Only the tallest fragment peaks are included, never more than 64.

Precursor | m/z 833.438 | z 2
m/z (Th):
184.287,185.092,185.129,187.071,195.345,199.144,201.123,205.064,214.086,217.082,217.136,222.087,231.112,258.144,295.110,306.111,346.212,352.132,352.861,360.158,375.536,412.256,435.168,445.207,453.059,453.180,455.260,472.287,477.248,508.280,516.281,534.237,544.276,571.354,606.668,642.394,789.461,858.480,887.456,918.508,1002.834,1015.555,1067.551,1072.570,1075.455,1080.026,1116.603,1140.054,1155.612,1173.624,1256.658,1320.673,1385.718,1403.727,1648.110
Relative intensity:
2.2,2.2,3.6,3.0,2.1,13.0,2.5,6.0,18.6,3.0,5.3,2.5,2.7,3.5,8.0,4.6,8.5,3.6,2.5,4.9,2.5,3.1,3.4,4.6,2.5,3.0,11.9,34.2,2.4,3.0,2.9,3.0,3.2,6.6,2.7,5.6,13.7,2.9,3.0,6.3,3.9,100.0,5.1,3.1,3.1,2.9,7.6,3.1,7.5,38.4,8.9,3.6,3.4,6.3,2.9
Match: VVFM[Oxidation]GTPEFAVPSLR (0.99)
Calculated mass: 1664.8596 Da
Explained intensity: 73%
Bonds covered: 10 of 14
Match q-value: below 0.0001
From protein: Methionyl-tRNA formyltransferase (fmt, Q8KCG8)
Location: 5-19
Protein's organism: Chlorobaculum tepidum
Precursor neutral mass: 1664.861 Da
Order not fixed by the main ion series: P12-R15
Annotated peaks:
185.092 → int PS
199.144 → b2
201.123 → int SL
205.064 → int M[Oxidation]G
295.110 → int FM[Oxidation]
306.111 → int M[Oxidation]GT
346.212 → b3
352.132 → int FM[Oxidation]G
445.207 → int PEFA
453.180 → int FM[Oxidation]GT
455.260 → y4-NH3
472.287 → y4
508.280 → y9^2+
544.276 → int PEFAV
571.354 → y5
642.394 → y6
789.461 → y7
918.508 → y8
1015.555 → y9
1116.603 → y10
1155.612 → y11-H2O
1173.624 → y11
1256.658 → y12-CH4SO
1403.727 → y13-CH4SO

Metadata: The sample was sourced from Chlorobaculum tepidum TLS. Sample conditions: material: whole cell lysate; time: 20 hours post incubation. Enzyme used for proteolysis: trypsin. How were the ions fragmented? By HCD.